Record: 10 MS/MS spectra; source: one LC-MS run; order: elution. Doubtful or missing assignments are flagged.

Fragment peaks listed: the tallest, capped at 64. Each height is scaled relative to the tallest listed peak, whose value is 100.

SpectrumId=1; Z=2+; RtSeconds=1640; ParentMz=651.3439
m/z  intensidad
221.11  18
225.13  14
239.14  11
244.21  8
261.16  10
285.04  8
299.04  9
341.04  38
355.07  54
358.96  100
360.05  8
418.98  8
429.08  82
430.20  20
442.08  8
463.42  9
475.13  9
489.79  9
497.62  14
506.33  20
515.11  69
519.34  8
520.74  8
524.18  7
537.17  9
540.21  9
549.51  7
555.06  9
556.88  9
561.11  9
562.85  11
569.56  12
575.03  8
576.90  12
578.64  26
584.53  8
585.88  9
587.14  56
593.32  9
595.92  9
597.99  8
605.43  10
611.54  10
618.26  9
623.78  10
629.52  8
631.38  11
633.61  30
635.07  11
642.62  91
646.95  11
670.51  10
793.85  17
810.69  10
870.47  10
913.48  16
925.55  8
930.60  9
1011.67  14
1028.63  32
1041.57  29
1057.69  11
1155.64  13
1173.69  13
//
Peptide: GSEPGSRIEKNK
ID confidence: 98%
Elemental formula: C53H92N18O20; Calculated mass: 1300.6735 Da; Precursor error: -0.2 ppm; Share of listed intensity explained: 24%; Order not shown by the fragments: G1-E3, P4-R7, I8-E9
Ion assignments: {"261.16": "y2", "631.38": "y5", "1028.63": "y9", "913.48": "b9", "1041.57": "b10", "1155.64": "b11", "244.21": "y2-NH3", "515.11": "y9++ or b6", "642.62": "parent-H2O++"}

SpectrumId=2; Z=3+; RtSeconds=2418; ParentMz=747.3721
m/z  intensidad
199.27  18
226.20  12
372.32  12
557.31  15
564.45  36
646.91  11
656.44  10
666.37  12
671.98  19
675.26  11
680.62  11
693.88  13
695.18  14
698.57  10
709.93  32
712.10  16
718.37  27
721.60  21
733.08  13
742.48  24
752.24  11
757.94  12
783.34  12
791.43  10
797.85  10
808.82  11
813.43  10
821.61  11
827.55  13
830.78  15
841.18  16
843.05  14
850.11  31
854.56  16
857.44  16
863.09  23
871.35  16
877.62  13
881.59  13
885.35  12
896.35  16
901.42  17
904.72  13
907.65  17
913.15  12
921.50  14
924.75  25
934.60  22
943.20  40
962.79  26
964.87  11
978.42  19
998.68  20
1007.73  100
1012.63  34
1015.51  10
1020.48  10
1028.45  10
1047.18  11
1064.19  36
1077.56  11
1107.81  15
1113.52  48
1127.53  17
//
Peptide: no reliable match

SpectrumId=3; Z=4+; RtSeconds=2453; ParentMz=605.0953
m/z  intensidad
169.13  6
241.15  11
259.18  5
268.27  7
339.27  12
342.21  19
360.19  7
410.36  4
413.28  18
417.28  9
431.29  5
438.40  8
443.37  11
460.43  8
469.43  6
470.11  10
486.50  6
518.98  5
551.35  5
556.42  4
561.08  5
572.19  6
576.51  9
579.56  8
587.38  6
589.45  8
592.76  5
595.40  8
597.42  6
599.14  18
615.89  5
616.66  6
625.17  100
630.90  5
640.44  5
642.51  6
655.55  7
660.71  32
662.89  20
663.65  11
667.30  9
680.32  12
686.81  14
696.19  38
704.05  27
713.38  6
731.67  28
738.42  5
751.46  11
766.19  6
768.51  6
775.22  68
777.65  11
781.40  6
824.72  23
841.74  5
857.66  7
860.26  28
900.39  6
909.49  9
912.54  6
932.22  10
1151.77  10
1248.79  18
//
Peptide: unassigned

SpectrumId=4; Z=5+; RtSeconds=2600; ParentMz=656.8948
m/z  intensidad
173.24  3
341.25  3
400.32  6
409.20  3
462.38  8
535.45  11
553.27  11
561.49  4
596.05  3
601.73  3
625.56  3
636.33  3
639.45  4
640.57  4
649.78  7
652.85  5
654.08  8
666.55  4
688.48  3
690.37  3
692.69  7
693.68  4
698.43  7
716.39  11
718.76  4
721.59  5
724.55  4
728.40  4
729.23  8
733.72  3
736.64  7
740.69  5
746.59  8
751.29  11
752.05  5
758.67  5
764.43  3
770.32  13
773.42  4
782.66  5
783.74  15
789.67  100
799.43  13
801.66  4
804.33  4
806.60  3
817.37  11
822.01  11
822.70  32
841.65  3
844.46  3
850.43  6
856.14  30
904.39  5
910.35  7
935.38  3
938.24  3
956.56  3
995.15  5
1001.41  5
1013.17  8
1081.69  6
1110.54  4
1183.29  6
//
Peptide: HSGPSSYTVGTMSDRFDC(cam)HYC(cam)RQPLHGK
ID confidence: 99%
Elemental formula: C138H206N44O44S3; Calculated mass: 3279.4397 Da; Precursor error: -0.6 ppm; Share of listed intensity explained: 21%; Taxon: Pogona vitticeps; Order not shown by the fragments: H1-S6, T11-F16, D17-L25, H26-K28
Ion assignments: {"341.25": "y3", "770.32": "y18+++", "1183.29": "y19++", "822.01": "y20+++", "553.27": "b6", "716.39": "b7", "817.37": "b8", "856.14": "b16++", "799.43": "b8-H2O"}

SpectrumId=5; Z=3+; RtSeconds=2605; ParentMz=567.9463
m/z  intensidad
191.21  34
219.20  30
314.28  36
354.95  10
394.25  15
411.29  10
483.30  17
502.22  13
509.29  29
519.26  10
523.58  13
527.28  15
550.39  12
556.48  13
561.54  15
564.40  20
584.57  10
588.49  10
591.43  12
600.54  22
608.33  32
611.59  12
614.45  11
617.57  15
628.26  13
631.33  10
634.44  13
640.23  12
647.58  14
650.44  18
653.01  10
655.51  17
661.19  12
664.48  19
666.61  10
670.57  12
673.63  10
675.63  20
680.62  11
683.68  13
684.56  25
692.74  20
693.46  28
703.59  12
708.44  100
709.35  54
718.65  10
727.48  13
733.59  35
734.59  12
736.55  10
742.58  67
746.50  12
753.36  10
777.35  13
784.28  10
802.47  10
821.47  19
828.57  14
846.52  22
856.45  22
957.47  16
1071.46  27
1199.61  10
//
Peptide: AFVGQKNTFTVDC(cam)SK
ID confidence: 99%
Elemental formula: C74H116N20O24S; Calculated mass: 1700.8192 Da; Precursor error: -1.3 ppm; Share of listed intensity explained: 39%; Taxon: Pogona vitticeps; Order not shown by the fragments: A1-F2, V3-G4, C13-K15
Ion assignments: {"394.25": "y3", "509.29": "y4", "608.33": "y5", "709.35": "y6", "856.45": "y7", "957.47": "y8", "1071.46": "y9", "1199.61": "y10", "600.54": "y10++", "664.48": "y11++", "742.58": "y13++", "219.20": "b2", "631.33": "b6", "846.52": "b8", "733.59": "y13-H2O++", "727.48": "b7-H2O", "588.49": "b11-H2O++", "191.21": "a2"}

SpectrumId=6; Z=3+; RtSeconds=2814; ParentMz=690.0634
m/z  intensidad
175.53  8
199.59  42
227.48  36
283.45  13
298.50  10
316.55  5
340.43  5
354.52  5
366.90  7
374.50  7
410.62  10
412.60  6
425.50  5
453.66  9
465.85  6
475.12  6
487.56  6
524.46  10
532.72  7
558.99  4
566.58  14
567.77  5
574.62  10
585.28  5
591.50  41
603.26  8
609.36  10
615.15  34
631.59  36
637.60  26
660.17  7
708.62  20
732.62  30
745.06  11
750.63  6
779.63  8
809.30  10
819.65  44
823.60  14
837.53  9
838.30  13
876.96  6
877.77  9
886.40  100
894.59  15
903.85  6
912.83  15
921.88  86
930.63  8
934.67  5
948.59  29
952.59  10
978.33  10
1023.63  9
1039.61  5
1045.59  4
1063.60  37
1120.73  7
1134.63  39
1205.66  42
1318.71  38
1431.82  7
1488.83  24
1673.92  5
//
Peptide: no confident match

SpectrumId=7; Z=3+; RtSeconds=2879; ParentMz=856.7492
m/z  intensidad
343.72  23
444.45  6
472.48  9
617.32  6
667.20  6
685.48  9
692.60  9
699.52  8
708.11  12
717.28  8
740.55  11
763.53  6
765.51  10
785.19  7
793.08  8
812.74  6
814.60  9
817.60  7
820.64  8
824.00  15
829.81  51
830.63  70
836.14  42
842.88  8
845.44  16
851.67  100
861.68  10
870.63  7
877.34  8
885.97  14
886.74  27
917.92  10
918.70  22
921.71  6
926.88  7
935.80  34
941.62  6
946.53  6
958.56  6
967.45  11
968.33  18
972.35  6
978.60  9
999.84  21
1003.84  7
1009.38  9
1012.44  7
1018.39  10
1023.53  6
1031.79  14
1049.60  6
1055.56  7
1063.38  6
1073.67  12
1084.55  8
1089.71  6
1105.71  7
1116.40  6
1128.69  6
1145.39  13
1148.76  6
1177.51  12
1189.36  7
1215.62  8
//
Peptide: QSGSFKVLQDM(ox)VSEESDGRPVTR
ID confidence: 90%
Elemental formula: C106H174N32O40S; Calculated mass: 2567.2286 Da; Precursor error: -1.1 ppm; Share of listed intensity explained: 13%; Taxon: Pogona vitticeps; Order not shown by the fragments: Q1-S2, S4-F5, Q9-S13, E14-D17, G18-R19, P20-R23
Ion assignments: {"472.48": "y4", "685.48": "y6", "1145.39": "y10", "861.68": "y15++", "917.92": "y16++", "967.45": "y17++", "1031.79": "y18++", "1148.76": "y20++", "1177.51": "y21++", "717.28": "b7-NH3", "1073.67": "b10-NH3"}

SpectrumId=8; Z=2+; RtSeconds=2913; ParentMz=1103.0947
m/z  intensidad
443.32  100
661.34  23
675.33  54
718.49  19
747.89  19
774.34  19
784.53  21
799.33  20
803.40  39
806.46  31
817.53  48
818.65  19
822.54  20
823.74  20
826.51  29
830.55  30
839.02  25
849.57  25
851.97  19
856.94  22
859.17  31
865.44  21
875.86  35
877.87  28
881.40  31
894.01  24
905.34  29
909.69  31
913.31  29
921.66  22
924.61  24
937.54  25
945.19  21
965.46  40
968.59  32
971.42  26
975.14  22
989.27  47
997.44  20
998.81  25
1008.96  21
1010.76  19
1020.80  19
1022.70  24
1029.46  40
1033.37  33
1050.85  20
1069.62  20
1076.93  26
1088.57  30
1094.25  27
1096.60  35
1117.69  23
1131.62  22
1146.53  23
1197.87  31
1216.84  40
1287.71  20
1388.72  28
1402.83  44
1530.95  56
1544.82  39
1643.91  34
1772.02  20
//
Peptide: no confident match

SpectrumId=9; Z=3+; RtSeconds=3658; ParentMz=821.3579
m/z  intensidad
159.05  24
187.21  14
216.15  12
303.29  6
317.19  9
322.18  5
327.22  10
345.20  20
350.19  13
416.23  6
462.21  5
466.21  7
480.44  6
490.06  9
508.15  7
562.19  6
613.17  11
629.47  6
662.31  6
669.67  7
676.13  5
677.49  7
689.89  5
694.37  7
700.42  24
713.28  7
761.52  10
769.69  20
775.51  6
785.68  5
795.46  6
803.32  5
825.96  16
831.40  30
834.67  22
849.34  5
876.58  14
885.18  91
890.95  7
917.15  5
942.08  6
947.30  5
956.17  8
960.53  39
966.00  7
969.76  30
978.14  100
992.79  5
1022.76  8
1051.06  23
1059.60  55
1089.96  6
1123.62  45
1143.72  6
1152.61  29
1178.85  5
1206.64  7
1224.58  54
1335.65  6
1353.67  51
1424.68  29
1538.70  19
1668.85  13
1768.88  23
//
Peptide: SAGEYWTENAETYEMSFYKR
ID confidence: 99%
Elemental formula: C110H152N26O37S; Calculated mass: 2461.0532 Da; Precursor error: -0.6 ppm; Share of listed intensity explained: 69%; Taxon: Pogona vitticeps; Order not shown by the fragments: S1-A2, S16-F17, K19-R20
Ion assignments: {"303.29": "y2", "466.21": "y3", "700.42": "y5", "831.40": "y6", "416.23": "y6++", "960.53": "y7", "1123.62": "y8", "1224.58": "y9", "1353.67": "y10", "677.49": "y10++", "1424.68": "y11", "1538.70": "y12", "769.69": "y12++", "834.67": "y13++", "1768.88": "y14", "885.18": "y14++", "978.14": "y15++", "1059.60": "y16++", "1152.61": "y18++", "216.15": "b3", "345.20": "b4", "694.37": "b6", "795.46": "b7", "1206.64": "y9-H2O", "1335.65": "y10-H2O", "1143.72": "y18-H2O++", "327.22": "b4-H2O", "317.19": "a4"}

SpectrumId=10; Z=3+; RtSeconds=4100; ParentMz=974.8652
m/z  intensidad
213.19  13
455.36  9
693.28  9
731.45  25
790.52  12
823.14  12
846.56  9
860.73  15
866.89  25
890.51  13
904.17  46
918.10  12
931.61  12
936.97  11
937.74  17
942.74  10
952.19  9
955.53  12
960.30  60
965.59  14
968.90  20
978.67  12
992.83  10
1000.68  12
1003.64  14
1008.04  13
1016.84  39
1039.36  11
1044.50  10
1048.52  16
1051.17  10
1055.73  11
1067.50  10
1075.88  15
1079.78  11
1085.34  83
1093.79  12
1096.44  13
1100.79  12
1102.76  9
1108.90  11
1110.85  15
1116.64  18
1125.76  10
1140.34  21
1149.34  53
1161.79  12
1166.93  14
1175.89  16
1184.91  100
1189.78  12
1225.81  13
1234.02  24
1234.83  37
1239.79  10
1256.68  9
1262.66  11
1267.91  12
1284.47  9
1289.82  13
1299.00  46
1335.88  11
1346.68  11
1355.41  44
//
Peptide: unassigned

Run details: Species sampled: Pogona vitticeps. Tissue homogenized in RIPA buffer with protease inhibitors, trypsin digestion, nanoLC C18 60 min gradient, Orbitrap Fusion Lumos positive DDA, HCD with ion-trap MS2, label-free quantification, Mascot search. Digestion of the proteins employed trypsin. MS instrument: Orbitrap Fusion Lumos. The fragment scans are low resolution (about ±0.5 m/z).